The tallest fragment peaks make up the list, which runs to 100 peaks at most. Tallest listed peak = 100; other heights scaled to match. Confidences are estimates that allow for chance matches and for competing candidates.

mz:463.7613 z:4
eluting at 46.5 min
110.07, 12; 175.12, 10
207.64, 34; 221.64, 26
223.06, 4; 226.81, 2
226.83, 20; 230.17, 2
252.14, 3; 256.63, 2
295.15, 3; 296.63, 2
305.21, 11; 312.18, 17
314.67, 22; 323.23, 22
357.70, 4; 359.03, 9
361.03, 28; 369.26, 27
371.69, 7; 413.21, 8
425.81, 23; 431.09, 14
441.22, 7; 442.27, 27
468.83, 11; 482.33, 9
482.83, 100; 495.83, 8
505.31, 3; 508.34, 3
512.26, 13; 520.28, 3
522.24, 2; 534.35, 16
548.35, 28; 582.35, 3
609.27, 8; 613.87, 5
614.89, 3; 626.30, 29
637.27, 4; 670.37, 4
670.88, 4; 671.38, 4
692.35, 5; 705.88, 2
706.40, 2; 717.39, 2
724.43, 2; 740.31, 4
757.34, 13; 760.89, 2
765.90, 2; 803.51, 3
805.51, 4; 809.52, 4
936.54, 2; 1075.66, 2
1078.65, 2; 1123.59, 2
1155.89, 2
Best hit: (tmtpro)-K(tmtpro)LNMMNAEHR (very strong)
Modifications: a TMTpro tag on the N-terminus and a TMTpro tag on K1
Molecular formula: C66[13C]14H136N20[15N]4O21S2
Cleavages seen: 9 of 9
Order not fixed by the main ion series: none
What each peak is: imm(H) at 110.07, y1 at 175.12, y4²⁺ at 256.63, y2-NH3 at 295.15, tag ion at 305.21, y2 at 312.18, b1²⁺ at 369.26, b2²⁺ at 425.81, y3 at 441.22, b3²⁺ at 482.83, y4 at 512.26, b4²⁺ at 548.35, y5-NH3 at 609.27, b5²⁺ at 613.87, y5 at 626.30, b7²⁺ at 706.40, y6-NH3 at 740.31, y6 at 757.34, b4-NH3 at 1078.65

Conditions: The proteins were cleaved with trypsin. Mass spectrometer: Orbitrap Fusion Lumos.